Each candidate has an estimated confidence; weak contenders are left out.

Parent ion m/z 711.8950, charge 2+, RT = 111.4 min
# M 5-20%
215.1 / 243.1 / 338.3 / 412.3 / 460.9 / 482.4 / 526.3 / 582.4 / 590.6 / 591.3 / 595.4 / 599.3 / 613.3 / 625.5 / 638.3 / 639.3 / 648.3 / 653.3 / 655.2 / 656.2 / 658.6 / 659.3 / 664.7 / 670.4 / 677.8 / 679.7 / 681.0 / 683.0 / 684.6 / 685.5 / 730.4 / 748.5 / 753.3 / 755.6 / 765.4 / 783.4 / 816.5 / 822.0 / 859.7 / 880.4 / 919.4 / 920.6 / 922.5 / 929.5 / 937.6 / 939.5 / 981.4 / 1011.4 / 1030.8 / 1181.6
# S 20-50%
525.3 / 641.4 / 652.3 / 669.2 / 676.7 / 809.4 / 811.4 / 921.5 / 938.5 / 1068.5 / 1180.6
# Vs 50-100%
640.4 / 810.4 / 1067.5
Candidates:
1. EIIEQGIDLFNK[Label:2H(4)] (very high)
Elemental formula: C64H99[2H]4N15O21
Monoisotopic mass: 1421.7704 Da
Precursor mass error: +3.5 ppm
Cleavages seen: 8 of 11
Source protein: Brefeldin A-inhibited guanine nucleotide-exchange protein 1 (ARFGEF1, Q9Y6D6)
Taxon: Homo sapiens
Peak annotations:
a2 215.1
b2 243.1
y3 412.3
y8-H2O^2+ 460.9
y4 525.3
y4 isotope 526.3
b5-H2O 595.4
b5 613.3
y11-H2O^2+ 638.3
y5 640.4
y5 isotope 641.4
b6-H2O 652.3
y6 753.3
b7-H2O 765.4
b7 783.4
y7 810.4
y7 isotope 811.4
b8-H2O 880.4
y8-NH3 921.5
y8-NH3 isotope 922.5
y8 938.5
y8 isotope 939.5
b9 1011.4
y9 1067.5
y9 isotope 1068.5
y10 1180.6
y10 isotope 1181.6

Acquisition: Origin (species): Homo sapiens. The sample: strain: RPE-1; material: cell lysate; extract: GFP nanotrap immunoprecipitation; silac channels: GFP (light), GFP-SNX3 (medium), GFP-SNX12 (heavy). The digestion used trypsin. MS/MS on LTQ Orbitrap Velos, fragmentation by CID. Fragment m/z values are accurate only to about 0.5.